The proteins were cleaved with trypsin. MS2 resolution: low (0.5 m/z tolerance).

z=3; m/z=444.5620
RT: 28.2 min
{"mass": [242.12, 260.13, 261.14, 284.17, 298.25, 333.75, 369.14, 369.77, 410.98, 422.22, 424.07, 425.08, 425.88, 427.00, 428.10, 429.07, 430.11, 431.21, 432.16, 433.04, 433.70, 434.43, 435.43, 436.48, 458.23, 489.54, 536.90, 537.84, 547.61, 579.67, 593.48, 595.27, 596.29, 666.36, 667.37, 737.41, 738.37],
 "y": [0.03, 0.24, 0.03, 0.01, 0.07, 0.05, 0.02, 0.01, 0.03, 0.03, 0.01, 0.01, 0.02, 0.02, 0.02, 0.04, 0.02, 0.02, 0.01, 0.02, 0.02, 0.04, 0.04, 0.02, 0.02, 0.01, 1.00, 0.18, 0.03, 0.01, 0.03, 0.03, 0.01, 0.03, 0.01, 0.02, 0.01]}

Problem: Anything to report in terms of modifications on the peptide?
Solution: No, there is none to report.

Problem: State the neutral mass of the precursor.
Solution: The calculation (m/z − 1.00728) × 3 returns 1330.664 Da.

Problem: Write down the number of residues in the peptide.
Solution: Its length is 12 residues.

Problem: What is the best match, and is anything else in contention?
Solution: RETAHAAGYDLK (secure, 99%)

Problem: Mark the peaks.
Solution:
536.90	b10++
260.13	y2
593.48	b11++